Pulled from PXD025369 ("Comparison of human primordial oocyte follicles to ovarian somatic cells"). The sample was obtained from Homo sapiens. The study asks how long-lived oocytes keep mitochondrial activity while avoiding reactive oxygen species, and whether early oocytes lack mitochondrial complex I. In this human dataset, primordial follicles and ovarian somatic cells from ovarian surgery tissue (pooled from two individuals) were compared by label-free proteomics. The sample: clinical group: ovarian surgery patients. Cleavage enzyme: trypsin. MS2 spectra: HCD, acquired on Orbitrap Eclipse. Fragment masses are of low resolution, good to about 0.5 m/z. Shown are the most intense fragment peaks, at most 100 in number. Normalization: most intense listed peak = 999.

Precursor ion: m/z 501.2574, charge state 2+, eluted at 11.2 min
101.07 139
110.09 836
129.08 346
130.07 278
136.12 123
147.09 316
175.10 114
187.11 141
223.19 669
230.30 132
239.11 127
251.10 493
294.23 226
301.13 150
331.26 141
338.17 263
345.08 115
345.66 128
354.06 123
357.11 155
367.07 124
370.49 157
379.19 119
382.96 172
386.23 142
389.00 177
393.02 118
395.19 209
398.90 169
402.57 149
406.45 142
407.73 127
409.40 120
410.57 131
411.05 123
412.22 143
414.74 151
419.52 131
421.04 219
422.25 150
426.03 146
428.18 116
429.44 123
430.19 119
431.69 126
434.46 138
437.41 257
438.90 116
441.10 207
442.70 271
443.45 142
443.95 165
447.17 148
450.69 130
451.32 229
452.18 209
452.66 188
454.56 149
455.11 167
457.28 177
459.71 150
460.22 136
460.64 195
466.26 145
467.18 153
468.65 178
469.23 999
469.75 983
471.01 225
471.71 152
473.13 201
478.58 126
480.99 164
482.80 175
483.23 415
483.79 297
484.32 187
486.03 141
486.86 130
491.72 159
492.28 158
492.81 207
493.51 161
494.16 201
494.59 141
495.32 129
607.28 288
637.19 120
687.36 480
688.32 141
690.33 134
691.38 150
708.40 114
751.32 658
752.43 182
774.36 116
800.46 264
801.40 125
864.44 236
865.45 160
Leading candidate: HINELTM[+15.9949]K [secure, 99%]
Mods: oxidation on M7
Elemental formula: C42H72N12O14S
Calculated monoisotopic mass: 1000.5012 Da
Intensity explained: 20%
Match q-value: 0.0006
Protein's organism: Homo sapiens
Observed mass: 1000.500 Da
Stretches of unproven order: N3-E4
Peak identities:
147.09 → y1
395.19 → y3
751.32 → y6
864.44 → y7
251.10 → b2
494.16 → b4
607.28 → b5
708.40 → b6
129.08 → y1-H2O
690.33 → b6-H2O
223.19 → a2
492.28 → precursor-H2O²⁺
752.43 → y6+i
865.45 → y7+i